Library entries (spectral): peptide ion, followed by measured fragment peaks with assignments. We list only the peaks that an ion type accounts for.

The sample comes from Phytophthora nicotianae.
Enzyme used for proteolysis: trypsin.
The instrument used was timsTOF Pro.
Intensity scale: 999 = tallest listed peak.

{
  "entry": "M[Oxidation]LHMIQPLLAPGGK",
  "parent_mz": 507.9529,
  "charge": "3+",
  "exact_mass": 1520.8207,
  "ions": [[358.2070, 638, "y(4)"], [398.1860, 527, "b(3)"], [429.2450, 494, "y(5)"], [465.2290, 193, "b(4)-CH4SO"], [529.2340, 618, "b(4)"], [542.3340, 835, "y(6)"], [624.2990, 117, "b(5)-H2O"], [642.3140, 999, "b(5)"], [655.4210, 492, "y(7)"], [706.3720, 87, "b(6)-CH4SO"], [752.4730, 397, "y(8)"], [770.3770, 973, "b(6)"]]
}
Certainty: good, 90%
Alternative assignments: MLHM[Oxidation]IQPLLAPGGK - speculative, 5%

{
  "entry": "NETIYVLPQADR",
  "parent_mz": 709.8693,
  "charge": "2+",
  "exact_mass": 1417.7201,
  "ions": [[244.0980, 98, "b(2)"], [345.1440, 81, "b(3)"], [440.2170, 40, "b(4)-H2O"], [458.2300, 95, "b(4)"], [568.2860, 35, "y(5)-H2O"], [586.2970, 458, "y(5)"], [621.2910, 92, "b(5)"], [692.3600, 93, "a(6)"], [699.3910, 261, "y(6)"], [720.3590, 218, "b(6)"], [798.4460, 503, "y(7)"], [833.4560, 79, "b(7)"], [961.5140, 999, "y(8)"], [1074.5909, 285, "y(9)"], [1175.6510, 258, "y(10)"]]
}
Certainty: firm, 99%

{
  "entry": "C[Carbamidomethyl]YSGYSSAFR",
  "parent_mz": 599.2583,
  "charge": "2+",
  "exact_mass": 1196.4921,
  "ions": [[296.1090, 132, "a(2)"], [324.1030, 45, "b(2)"], [383.1410, 12, "a(3)"], [393.2230, 10, "y(3)"], [411.1360, 63, "b(3)"], [567.2920, 199, "y(5)"], [730.3550, 139, "y(6)"], [787.2800, 12, "b(7)-H2O"], [787.3770, 383, "y(7)"], [856.4020, 15, "y(8)-H2O"], [874.4110, 999, "y(8)"], [1197.5120, 542, "prec"]]
}
Certainty: firm, 99%